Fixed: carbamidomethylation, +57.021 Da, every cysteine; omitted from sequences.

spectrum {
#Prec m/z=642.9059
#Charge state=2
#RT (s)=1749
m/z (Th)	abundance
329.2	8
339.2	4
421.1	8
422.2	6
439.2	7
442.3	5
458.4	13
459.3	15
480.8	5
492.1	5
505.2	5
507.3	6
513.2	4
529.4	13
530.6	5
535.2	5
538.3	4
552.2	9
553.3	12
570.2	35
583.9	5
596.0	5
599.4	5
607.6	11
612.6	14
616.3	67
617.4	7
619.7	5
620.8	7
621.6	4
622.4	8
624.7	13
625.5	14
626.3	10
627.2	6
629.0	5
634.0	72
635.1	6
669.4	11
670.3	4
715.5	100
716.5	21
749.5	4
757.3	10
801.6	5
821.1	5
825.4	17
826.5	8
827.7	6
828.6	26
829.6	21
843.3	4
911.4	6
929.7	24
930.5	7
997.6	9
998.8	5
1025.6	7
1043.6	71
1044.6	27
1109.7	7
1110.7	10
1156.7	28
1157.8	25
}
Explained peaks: 339.2 b3-NH3+; 439.2 b4-H2O+; 458.4 y4+; 529.4 y5+; 553.3 b5-NH3+; 570.2 b5+ or y11-H2O++; 599.4 y6-NH3+; 616.3 y6+; 617.4 y6+ isotope; 634.0 parent-H2O++; 669.4 b6+; 670.3 b6+ isotope; 715.5 y7+; 716.5 y7+ isotope; 828.6 y8+; 929.7 y9+; 930.5 y9+ isotope; 997.6 b10+; 998.8 b10+ isotope; 1025.6 y10-H2O+; 1043.6 y10+; 1044.6 y10+ isotope; 1110.7 b11+; 1156.7 y11+; 1157.8 y11+ isotope
Candidate: KINTLVSAGIIR
Match probability: 99%
Alternative assignments: nothing close
Theoretical neutral mass: 1283.7925 Da | Precursor mass error: +3.7 ppm | Explained intensity: 67% | Bond coverage: 10 of 11 | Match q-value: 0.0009 | Protein: Stress-induced protein sti1, putative (Tb05.26K5.210, Q57ZX0) | Protein positions: 536-547 | Organism: Trypanosoma brucei

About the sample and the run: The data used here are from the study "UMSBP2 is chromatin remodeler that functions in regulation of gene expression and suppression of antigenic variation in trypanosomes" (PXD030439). Source species: Trypanosoma brucei. Sample conditions: material: cell lysate; treatment: affinity pull-down with TbUMSBP2 bait; extract: high-salt eluate, SDS-PAGE gel band, tryptic digest. The digestion used trypsin. MS/MS on LTQ Orbitrap, fragmentation by CID. Fragment m/z values are accurate only to about 0.5.